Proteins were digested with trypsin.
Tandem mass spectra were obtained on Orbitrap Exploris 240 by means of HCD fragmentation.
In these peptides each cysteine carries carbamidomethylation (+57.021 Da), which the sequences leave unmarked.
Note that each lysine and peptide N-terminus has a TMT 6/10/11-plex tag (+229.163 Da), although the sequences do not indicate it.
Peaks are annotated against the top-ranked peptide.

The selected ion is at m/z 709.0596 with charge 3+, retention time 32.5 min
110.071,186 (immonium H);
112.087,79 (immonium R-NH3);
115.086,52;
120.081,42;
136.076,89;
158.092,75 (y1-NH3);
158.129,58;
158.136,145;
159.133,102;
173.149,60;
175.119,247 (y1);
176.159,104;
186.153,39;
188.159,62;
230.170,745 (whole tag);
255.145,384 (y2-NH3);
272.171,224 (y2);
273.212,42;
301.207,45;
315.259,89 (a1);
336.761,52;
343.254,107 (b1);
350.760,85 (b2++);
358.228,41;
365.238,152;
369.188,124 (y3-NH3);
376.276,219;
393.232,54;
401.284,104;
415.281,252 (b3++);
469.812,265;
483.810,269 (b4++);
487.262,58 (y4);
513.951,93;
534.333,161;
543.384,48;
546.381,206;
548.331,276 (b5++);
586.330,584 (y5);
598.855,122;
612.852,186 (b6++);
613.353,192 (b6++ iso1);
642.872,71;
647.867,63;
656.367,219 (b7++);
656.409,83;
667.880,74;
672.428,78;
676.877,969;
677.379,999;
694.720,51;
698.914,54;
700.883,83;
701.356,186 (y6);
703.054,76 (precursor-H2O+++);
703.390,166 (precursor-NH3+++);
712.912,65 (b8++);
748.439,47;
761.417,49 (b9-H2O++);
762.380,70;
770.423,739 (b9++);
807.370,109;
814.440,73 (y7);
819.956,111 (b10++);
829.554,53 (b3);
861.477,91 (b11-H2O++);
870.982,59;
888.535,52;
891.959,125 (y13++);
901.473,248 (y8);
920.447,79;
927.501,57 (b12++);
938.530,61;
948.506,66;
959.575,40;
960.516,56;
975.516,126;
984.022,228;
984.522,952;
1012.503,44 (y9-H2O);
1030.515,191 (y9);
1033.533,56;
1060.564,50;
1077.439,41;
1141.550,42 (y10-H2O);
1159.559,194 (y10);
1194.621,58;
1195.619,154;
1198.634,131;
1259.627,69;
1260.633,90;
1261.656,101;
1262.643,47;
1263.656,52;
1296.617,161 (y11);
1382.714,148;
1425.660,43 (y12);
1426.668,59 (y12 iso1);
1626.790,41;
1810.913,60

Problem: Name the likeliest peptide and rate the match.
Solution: {"IKEHEESLDVTNPR": "99%"}

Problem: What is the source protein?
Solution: Cytochrome P450 2C40 (Cyp2c40, P56657), residues 248 to 261; number of other genes with the same peptide: 3.

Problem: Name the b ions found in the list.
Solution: b1, b2, b3, b4, b5, b6, b7, b8, b9, b10 and b12.

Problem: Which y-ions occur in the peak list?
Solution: y1, y2, y4, y5, y6, y7, y8, y9, y10, y11, y12 and y13.